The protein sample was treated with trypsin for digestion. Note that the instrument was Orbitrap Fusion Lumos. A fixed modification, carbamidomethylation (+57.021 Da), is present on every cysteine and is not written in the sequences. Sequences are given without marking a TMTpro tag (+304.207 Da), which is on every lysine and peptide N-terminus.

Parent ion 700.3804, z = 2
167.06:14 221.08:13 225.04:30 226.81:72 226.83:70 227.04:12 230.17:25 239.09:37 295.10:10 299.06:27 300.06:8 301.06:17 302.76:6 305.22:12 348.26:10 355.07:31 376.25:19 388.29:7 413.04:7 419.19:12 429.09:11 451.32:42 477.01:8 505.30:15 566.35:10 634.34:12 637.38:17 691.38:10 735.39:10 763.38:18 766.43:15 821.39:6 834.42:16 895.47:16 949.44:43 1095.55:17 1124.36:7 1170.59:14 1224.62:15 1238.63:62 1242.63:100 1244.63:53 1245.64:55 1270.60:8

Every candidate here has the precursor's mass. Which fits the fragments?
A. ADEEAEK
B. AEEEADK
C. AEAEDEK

B, namely AEEEADK. Ion matches (b and y): 3 for A, 11 for B and 5 for C.

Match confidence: confident, 99%
Ion assignments:
tag ion 305.22
a1 348.26
b1 376.25
y1 451.32
b2 505.30
y2 566.35
b3 634.34
y3 637.38
precursor-H2O²⁺ 691.38
a4 735.39
b4 763.38
y4 766.43
b5 834.42
y5 895.47
b6 949.44